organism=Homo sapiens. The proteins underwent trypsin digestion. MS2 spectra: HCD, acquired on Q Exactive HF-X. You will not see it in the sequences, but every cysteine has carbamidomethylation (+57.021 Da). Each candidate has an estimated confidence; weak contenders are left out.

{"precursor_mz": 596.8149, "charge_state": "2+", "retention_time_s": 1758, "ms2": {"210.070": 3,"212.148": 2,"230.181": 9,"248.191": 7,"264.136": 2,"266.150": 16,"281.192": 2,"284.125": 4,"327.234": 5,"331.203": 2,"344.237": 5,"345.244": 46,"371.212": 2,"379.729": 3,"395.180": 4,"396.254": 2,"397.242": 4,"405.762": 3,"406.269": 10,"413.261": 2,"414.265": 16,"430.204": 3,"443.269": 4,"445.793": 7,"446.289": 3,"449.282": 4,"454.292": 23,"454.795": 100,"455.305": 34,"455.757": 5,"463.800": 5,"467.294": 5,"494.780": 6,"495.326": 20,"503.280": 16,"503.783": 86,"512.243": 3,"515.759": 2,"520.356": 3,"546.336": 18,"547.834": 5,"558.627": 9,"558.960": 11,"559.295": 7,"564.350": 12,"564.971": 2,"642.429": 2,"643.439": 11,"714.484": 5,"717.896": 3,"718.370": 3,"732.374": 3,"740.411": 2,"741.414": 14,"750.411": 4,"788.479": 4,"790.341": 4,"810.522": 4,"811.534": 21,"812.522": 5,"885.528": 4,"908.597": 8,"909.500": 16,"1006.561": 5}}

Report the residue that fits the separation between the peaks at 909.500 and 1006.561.
The distance between the peaks is 97.061, which fits the residue mass of proline (P), 97.053.

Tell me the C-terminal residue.
The residue is lysine (K).

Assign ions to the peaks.
y2-H2O at 230.181, y2 at 248.191, internal PPA at 266.150, b3 at 284.125, y3-H2O at 327.234, y3 at 345.244, y6 2+ at 371.212, y8-H3PO4 2+ at 406.269, y4-H3PO4 at 414.265, y9-H3PO4 2+ at 454.795, y9-H2O 2+ at 494.780, internal PPAPK(+4) at 495.326, y9 2+ at 503.783, y4 at 512.243, y10-H2O 2+ at 559.295, y6-H3PO4 at 643.439, y6 at 741.414, b8-H3PO4 at 750.411, y8-H3PO4 at 811.534, y8 at 909.500, y9 at 1006.561

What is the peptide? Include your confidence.
GEPPAPK(+4)S(ph)PPK(+4)
Confidence: 0.99
Other possibilities: none close

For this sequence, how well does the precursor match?
The calculated m/z comes out at 596.8143, for an error of +1.0 ppm.

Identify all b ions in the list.
b3.

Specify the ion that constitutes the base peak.
What appears at m/z 454.795 is y9-H3PO4 2+, namely the last 9 residues (PPAPKSPPK), charge 2+ after loss of phosphoric acid.